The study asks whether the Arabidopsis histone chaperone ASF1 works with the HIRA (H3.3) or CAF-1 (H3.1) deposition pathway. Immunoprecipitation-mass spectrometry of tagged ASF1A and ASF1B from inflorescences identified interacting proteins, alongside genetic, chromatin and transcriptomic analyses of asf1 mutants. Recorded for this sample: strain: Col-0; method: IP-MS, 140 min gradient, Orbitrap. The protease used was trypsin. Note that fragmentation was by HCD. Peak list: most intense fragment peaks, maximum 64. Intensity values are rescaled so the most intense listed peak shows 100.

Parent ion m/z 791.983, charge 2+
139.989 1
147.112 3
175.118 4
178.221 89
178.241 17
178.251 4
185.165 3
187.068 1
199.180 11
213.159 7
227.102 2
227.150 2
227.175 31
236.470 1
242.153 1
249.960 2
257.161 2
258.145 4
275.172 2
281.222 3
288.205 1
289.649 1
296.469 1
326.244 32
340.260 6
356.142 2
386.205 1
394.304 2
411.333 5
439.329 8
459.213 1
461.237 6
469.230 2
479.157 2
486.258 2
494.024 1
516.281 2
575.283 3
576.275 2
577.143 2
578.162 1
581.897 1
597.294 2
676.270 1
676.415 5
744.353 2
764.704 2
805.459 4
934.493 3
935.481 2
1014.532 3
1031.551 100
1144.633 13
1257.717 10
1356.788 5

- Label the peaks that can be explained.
  175.12 = y1 +R | 288.21 = y2 +I | 676.42 = y5 +LQF | 805.46 = y6 +E | 934.49 = y7 +E | 1031.55 = y8 +P | 516.28 = y8++ | 1144.63 = y9 +I | 1257.72 = y10 +L | 1356.79 = y11 +V | 227.18 = b2 +LL | 326.24 = b3 +V | 439.33 = b4 +L | 1014.53 = y8-NH3 | 199.18 = a2 | 411.33 = a4 | 185.17 = internal LV-CO | 213.16 = internal LV | 227.10 = internal PE | 356.14 = internal PEE | 469.23 = internal IPEE | 744.35 = internal PEELQF

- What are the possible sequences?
  LLVLIPEELQFIR
Confidence: 99%
Competing matches: none

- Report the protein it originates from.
  DEAD-box ATP-dependent RNA helicase 51 (RH51, Q9LIH9), residues 436 to 448; the same sequence is also encoded elsewhere (other genes: 2).

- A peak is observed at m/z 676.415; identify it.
  The peak at m/z 676.415 is y5: the last 5 residues (LQFIR), charge 1+.